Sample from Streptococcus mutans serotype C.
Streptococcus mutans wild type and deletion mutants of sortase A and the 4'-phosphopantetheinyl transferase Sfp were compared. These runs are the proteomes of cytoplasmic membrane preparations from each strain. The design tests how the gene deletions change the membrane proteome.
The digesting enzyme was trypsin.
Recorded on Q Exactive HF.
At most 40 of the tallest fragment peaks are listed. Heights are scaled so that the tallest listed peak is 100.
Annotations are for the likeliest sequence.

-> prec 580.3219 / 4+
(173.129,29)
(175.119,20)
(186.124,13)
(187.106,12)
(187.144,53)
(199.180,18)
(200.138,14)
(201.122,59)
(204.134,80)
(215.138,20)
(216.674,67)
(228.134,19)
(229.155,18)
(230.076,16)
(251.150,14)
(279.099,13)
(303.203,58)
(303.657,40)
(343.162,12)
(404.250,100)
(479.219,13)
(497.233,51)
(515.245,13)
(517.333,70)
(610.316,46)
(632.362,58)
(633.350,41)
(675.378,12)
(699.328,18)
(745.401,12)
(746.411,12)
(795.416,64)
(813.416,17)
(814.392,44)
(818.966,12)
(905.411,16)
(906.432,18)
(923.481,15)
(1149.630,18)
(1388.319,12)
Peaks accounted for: 173.129 internal TV-CO, 186.124 y2-H2O, 187.106 y2-NH3, 187.144 internal IT-CO, 201.122 internal TV, 204.134 y2, 215.138 internal IT, 230.076 internal ND, 279.099 internal YD, 303.203 y3, 343.162 internal NDL, 404.250 y4, 497.233 b4-H2O, 515.245 b4, 517.333 y5, 610.316 b5-H2O, 632.362 y6, 795.416 y7, 813.416 b7, 923.481 y8
Candidate peptides: {"EQKEIANDLKLIQYDITVGK": 0.99}
Mods: none; Molecular formula: C103H172N26O34; Matched intensity: 65%; Bond coverage: 9 of 19; Neutral mass: 2317.258 Da